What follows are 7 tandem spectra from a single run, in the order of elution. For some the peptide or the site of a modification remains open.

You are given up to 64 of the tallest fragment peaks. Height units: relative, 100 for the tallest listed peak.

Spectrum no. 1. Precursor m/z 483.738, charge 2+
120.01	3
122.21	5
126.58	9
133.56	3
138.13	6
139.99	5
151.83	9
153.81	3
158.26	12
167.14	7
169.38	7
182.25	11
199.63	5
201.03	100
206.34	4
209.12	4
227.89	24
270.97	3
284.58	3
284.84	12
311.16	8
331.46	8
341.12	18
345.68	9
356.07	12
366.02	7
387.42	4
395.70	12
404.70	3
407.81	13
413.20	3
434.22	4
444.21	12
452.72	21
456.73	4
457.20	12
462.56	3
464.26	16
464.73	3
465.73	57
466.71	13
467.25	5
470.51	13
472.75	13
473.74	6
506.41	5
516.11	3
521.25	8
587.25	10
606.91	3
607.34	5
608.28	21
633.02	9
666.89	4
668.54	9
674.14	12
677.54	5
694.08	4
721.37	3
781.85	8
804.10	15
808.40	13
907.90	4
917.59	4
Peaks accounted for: 395.70 -> y8-H2O 2+, 404.70 -> y8 2+, 434.22 -> y4, 521.25 -> y5, 608.28 -> y6, 721.37 -> y7, 808.40 -> y8
Match: GTSLSSTQ(deam)GK (favoured, 65%)

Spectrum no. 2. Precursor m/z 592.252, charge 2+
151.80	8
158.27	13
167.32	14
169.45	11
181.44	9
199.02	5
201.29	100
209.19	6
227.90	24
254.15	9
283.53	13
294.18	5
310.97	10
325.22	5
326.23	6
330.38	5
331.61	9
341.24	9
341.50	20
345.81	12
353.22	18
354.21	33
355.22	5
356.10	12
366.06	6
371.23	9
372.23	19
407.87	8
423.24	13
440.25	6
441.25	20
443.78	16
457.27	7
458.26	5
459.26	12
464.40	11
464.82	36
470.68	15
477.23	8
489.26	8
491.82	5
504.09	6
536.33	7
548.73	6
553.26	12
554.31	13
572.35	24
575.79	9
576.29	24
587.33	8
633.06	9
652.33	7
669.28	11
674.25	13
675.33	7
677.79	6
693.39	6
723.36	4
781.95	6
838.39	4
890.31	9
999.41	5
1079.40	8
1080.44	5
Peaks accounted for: 294.18 -> y2, 548.73 -> y10 2+, 553.26 -> y5, 652.33 -> y6, 723.36 -> y7, 838.39 -> y8, 890.31 -> b9, 999.41 -> y9
Match: SPC[+58.0055]DAVSGDFK (probable, 90%)
Protein match: Chemosensory protein 7 (CSP11, Q3LB95)

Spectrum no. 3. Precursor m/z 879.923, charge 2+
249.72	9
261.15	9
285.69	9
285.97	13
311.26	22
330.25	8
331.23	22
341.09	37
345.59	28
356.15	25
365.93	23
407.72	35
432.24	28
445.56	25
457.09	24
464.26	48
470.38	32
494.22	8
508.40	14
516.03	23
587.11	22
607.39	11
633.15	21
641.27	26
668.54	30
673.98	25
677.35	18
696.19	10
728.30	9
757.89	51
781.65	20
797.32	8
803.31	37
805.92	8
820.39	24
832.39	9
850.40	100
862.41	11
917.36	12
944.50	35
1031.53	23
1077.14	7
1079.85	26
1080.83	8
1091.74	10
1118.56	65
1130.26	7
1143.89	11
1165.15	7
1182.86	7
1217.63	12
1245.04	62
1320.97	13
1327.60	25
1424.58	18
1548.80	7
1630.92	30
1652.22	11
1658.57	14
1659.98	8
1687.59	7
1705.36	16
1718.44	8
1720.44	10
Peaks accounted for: 432.24 -> y4, 641.27 -> b6, 728.30 -> b7, 757.89 -> y16 2+, 797.32 -> b8-H2O, 944.50 -> y10, 1031.53 -> y11, 1118.56 -> y12, 1217.63 -> y13, 1327.60 -> b14
Match: N(deam)EPEAVSSPTATAAPSTK (probable, 85%)
Theoretical neutral mass: 1757.8319 Da
Bonds covered: 6 of 17
Protein match: Eukaryotic translation initiation factor 5 (733088, Q0ZB74)
Stretches of unproven order: N1-E2, P3-A5, P9-A14, P15-K18

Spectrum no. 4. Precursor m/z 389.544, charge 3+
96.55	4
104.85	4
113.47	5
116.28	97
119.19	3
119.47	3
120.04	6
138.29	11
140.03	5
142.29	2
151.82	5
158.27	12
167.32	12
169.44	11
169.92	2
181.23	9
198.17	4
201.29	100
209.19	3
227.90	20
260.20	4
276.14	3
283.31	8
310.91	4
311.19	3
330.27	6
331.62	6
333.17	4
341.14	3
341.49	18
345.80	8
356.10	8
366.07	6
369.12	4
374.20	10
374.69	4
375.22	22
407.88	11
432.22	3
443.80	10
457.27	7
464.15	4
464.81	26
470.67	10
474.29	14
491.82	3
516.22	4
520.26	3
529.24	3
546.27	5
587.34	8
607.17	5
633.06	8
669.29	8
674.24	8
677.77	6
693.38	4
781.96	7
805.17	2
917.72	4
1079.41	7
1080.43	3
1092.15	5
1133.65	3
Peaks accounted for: 260.20 -> y2, 311.19 -> y5 2+, 375.22 -> y3, 432.22 -> b5, 474.29 -> y4, 529.24 -> b6-NH3, 546.27 -> b6
Match: GGLGFNFVN(deam)IK (uncertain, 55%)

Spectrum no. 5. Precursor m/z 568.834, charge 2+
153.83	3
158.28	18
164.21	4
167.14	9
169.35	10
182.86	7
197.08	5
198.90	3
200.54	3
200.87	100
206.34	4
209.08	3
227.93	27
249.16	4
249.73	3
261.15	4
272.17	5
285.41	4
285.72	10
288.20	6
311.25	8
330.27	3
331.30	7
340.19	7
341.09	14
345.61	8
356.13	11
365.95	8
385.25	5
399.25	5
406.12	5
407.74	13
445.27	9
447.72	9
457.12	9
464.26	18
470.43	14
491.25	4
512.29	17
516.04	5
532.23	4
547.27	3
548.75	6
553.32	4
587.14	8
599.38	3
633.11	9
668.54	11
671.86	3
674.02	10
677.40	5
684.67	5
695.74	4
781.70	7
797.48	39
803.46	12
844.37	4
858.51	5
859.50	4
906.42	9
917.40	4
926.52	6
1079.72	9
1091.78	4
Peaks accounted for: 272.17 -> y2, 340.19 -> b3, 385.25 -> y3, 399.25 -> y7 2+, 512.29 -> y9 2+, 599.38 -> y5, 797.48 -> y7, 926.52 -> y8
Match: LPQ(deam)PTTILPR (favoured, 80%)

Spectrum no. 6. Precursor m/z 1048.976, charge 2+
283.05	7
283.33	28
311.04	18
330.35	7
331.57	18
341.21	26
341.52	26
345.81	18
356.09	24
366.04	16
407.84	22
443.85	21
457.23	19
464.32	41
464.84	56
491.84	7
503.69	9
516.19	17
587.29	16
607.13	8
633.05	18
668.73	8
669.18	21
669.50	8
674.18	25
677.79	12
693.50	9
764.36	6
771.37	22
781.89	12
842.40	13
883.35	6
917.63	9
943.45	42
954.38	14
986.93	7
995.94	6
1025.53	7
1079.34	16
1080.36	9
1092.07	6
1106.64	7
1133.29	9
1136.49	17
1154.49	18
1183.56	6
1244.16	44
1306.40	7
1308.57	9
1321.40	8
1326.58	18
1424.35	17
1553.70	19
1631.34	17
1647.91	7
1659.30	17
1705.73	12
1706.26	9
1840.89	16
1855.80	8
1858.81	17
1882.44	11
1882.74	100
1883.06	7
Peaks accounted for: 771.37 -> y8, 842.40 -> y9, 943.45 -> y10, 954.38 -> b9, 1136.49 -> b11-H2O, 1154.49 -> b11, 1308.57 -> b13-H2O, 1326.58 -> b13, 1553.70 -> b16
Match: DLDHSDAEASITAGGIGFSYA (probable, 90%)
Theoretical neutral mass: 2095.9334 Da
Bonds covered: 5 of 20
Protein match: Salivary secreted peptide (100500745, C1PIJ1)
Stretches of unproven order: D1-A9, S10-I11, G14-I16, G17-A21

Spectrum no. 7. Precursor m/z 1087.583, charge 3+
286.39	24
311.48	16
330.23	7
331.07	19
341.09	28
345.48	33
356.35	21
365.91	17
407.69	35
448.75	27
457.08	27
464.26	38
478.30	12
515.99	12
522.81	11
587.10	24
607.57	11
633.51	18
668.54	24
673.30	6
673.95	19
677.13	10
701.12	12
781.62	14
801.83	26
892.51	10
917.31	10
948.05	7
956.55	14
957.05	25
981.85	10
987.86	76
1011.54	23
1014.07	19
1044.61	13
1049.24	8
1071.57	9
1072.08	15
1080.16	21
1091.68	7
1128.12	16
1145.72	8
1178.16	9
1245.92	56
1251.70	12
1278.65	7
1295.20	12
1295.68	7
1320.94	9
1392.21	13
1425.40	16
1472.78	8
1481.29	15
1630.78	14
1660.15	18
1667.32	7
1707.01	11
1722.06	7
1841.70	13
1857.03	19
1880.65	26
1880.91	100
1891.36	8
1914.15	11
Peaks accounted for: 478.30 -> y4, 522.81 -> y9 2+, 892.51 -> y16 2+, 948.05 -> y17-NH3 2+, 956.55 -> y17 2+, 957.05 -> y17 2+ M+1, 987.86 -> y26 3+, 1014.07 -> y18 2+, 1044.61 -> y9, 1049.24 -> y28 3+, 1071.57 -> y19 2+, 1072.08 -> y19 2+ M+1, 1128.12 -> y20 2+, 1392.21 -> b25 2+, 1472.78 -> y26-NH3 2+, 1481.29 -> y26 2+
Match: DLAPFESFVLDN(deam)KPLGFPLDRPVVDALFK (probable, 90%)
Theoretical neutral mass: 3259.7169 Da
Bonds covered: 9 of 28
Protein match: Arylphorin (733005, Q1HPP4)
Stretches of unproven order: L2-A3, P4-V9, P14-D20, R21-D25, A26-K29

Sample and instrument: Derived from Bombyx mori. Peptides were generated by digestion with trypsin. Tandem mass spectra were obtained on LTQ Orbitrap.